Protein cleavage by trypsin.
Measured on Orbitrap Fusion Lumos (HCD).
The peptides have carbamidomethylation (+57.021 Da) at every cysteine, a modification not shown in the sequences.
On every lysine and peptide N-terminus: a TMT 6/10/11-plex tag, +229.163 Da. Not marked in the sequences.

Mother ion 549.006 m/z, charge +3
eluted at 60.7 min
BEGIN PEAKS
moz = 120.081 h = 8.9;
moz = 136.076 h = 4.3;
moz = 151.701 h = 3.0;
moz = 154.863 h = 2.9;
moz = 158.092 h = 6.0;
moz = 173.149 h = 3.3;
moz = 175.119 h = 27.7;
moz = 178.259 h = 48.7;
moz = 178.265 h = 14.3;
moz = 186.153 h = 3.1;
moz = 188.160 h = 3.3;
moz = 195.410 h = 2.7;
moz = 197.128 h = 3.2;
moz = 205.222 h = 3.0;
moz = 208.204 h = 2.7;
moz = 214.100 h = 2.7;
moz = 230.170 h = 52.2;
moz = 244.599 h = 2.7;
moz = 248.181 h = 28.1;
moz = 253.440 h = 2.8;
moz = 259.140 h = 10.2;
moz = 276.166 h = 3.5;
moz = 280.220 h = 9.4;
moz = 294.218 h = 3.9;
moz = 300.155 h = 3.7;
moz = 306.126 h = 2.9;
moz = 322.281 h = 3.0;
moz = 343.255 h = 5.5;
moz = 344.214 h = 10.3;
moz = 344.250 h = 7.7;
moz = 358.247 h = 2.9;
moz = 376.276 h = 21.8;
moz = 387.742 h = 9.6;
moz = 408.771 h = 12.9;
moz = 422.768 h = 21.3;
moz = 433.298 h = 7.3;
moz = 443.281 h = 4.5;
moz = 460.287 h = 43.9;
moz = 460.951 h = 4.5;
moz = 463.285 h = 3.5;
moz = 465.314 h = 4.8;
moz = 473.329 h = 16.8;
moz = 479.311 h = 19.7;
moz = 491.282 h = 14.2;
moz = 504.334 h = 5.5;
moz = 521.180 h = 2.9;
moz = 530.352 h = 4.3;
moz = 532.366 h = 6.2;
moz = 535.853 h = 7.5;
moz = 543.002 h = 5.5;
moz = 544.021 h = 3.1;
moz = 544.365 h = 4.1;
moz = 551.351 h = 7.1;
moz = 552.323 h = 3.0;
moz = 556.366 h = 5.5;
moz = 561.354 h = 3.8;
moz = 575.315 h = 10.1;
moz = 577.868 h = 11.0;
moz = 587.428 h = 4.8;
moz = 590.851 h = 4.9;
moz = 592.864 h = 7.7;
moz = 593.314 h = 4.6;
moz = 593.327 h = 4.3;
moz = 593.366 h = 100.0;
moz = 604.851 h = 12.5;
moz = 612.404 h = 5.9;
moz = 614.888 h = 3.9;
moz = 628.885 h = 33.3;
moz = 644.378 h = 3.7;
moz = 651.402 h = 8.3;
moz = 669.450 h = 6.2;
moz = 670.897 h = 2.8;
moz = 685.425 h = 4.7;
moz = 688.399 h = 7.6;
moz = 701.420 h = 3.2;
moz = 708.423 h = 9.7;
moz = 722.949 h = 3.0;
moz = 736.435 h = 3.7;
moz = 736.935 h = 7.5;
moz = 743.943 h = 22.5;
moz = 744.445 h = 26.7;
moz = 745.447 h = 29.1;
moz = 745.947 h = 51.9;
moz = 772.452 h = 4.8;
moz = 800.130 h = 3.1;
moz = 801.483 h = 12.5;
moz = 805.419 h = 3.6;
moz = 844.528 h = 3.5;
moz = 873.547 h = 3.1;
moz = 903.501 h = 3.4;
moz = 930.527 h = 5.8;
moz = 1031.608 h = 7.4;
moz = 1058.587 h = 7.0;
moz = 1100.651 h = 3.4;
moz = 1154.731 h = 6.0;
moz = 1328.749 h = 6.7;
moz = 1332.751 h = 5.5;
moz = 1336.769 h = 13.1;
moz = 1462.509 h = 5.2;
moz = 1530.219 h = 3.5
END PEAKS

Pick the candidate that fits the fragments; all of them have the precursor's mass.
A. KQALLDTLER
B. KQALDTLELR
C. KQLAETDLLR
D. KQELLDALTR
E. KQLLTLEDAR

Candidate D.

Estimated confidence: 0.99
Fragment assignments: {"y1": 175.119, "y2": 276.166, "y4": 460.287, "y5": 575.315, "y6": 688.399, "y7": 801.483, "y8": 930.527, "y9": 1058.587, "b1": 587.428, "b1(2+)": 294.218, "b2(2+)": 358.247, "b3": 844.528, "b3(2+)": 422.768, "b4(2+)": 479.311, "b5(2+)": 535.853, "b6(2+)": 593.366, "b7(2+)": 628.885, "b8(2+)": 685.425, "y1-NH3": 158.092, "y2-NH3": 259.140, "parent-H2O(3+)": 543.002, "int LDA": 300.155, "whole tag": 230.170}